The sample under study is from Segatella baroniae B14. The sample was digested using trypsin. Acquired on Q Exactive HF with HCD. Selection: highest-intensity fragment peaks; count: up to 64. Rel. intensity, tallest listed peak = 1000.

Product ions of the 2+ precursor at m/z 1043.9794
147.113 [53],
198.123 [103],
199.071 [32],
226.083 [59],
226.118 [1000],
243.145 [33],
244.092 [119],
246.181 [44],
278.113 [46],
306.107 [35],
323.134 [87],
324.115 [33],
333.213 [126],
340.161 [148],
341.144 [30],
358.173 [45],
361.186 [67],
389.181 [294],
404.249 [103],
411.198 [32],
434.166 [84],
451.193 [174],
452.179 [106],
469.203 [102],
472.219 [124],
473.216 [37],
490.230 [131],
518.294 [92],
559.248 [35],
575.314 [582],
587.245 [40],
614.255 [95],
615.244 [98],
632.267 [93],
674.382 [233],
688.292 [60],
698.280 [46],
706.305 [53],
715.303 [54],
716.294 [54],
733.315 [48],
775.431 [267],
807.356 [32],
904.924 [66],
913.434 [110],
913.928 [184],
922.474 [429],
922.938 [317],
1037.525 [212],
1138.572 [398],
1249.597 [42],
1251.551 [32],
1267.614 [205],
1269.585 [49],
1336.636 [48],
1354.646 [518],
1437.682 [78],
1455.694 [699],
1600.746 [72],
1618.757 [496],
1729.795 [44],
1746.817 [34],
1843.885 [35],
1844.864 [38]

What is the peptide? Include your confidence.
{"ENPQYTSETDFTVGNASVK": "firm"}

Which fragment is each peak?
147.113,y1
246.181,y2
333.213,y3
404.249,y4
518.294,y5
575.314,y6
674.382,y7
775.431,y8
1037.525,y10
1138.572,y11
1267.614,y12
1354.646,y13
1455.694,y14
1618.757,y15
1746.817,y16
244.092,b2
341.144,b3
469.203,b4
632.267,b5
733.315,b6
1249.597,y12-H2O
1336.636,y13-H2O
1437.682,y14-H2O
1600.746,y15-H2O
1729.795,y16-NH3
913.434,y17-H2O^2+
913.928,y17-NH3^2+
226.083,b2-H2O
323.134,b3-H2O
324.115,b3-NH3
451.193,b4-H2O
452.179,b4-NH3
614.255,b5-H2O
615.244,b5-NH3
715.303,b6-H2O
716.294,b6-NH3
198.123,int. PQ-CO
226.118,int. PQ
340.161,int. NPQ
389.181,int. PQY
490.230,int. PQYT
706.305,int. PQYTSE

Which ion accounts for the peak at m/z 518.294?
What appears at m/z 518.294 is y5, namely the last 5 residues (NASVK), charge 1+.